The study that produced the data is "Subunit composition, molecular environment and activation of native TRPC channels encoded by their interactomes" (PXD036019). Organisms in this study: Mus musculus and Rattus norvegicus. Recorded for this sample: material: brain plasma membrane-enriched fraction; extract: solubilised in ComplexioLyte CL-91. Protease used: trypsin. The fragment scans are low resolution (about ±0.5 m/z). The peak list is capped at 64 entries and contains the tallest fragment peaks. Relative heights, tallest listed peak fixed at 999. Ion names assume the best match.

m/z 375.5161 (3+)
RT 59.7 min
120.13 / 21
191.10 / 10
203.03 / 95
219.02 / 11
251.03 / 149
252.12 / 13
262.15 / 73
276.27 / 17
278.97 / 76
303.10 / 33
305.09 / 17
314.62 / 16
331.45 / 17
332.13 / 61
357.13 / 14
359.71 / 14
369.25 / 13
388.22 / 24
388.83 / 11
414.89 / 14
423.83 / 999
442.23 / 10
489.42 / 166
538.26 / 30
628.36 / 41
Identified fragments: 251.03 a2, 278.97 b2, 332.13 b3-H2O, 388.22 y6²⁺, 423.83 y7²⁺, 489.42 y8²⁺, 628.36 y5
Suggested sequence: FMAFWHASK [0.99]
Mods: none; Chemical formula: C55H73N13O11S; Error: -0.8 ppm; Matched intensity: 78%; Cleavages seen: 4 of 8; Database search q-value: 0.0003; Order not shown by the fragments: W5-K9